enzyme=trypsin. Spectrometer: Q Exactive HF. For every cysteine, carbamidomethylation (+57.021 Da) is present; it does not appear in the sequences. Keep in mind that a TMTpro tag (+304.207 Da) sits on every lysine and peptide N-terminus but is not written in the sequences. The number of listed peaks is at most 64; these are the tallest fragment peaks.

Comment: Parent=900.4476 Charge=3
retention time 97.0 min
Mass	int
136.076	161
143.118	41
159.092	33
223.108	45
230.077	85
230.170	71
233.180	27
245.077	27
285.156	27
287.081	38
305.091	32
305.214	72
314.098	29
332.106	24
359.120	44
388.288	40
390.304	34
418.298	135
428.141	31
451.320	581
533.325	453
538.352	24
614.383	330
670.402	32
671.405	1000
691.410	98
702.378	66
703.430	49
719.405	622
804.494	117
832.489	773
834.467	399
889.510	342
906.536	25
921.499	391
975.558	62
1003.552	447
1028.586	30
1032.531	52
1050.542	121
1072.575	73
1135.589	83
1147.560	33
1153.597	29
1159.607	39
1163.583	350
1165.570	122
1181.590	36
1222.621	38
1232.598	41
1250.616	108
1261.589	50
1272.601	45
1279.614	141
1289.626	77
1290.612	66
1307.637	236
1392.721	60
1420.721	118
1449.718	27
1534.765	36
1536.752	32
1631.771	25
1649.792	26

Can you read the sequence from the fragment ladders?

The 3+ precursor ion, m/z 900.4476, has neutral mass 2698.321 Da.

For the y series, read from the C-terminus and start from water plus a proton (19.018):
y1 451.320: +432.302 = K(+304.21)
y2 614.383: +163.063 = Y
y3 671.405: +57.022 = G
y4 834.467: +163.062 = Y
y5 921.499: +87.032 = S
y6 1050.542: +129.043 = E
y7 1165.570: +115.028 = D
y8 1279.614: +114.044 = N
y10 1449.718: +170.104 = a gap consistent with A + V, or G + L/I
y11 1536.752: +87.034 = S
Step from the last y ion to MH+: 1162.58 = an unread stretch

b fragments, read from the N-terminus, starting with one proton (1.007):
b1 418.298: +417.291 = L/I with the terminal +304.21
b2 533.325: +115.027 = D
b3 719.405: +186.080 = W
b4 832.489: +113.084 = L/I
b5 889.510: +57.021 = G
b6 1003.552: +114.042 = N
b7 1163.583: +160.031 = C(+57.02)
b8 1250.616: +87.033 = S
b9 1307.637: +57.021 = G
b10 1420.721: +113.084 = L/I
b11 1534.765: +114.044 = N
b12 1649.792: +115.027 = D

The matched peptide reads LDWLGNCSGLNDESYGYK and has a calculated mass of 2698.319 Da. Telling L from I takes more than these masses.

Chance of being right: 99%
Peak assignments:
136.08 → imm(Y)
159.09 → imm(W)
230.08 → internal ND
245.08 → internal DE
285.16 → internal LGN
287.08 → internal CSG-H2O
305.09 → internal CSG
305.21 → whole tag
314.10 → internal DES-H2O
332.11 → internal DES
359.12 → internal NDE
390.30 → a(1)
418.30 → b(1)
451.32 → y(1)
533.33 → b(2)
614.38 → y(2)
671.41 → y(3)
691.41 → a(3)
719.41 → b(3)
804.49 → a(4)
832.49 → b(4)
834.47 → y(4)
889.51 → b(5)
921.50 → y(5)
975.56 → a(6)
1003.55 → b(6)
1032.53 → y(6)-H2O
1050.54 → y(6)
1135.59 → a(7)
1147.56 → y(7)-H2O
1163.58 → b(7)
1165.57 → y(7)
1222.62 → a(8)
1232.60 → b(8)-H2O
1250.62 → b(8)
1279.61 → y(8)
1289.63 → b(9)-H2O
1290.61 → b(9)-NH3
1307.64 → b(9)
1392.72 → a(10)
1420.72 → b(10)
1449.72 → y(10)
1534.77 → b(11)
1536.75 → y(11)
1631.77 → b(12)-H2O
1649.79 → b(12)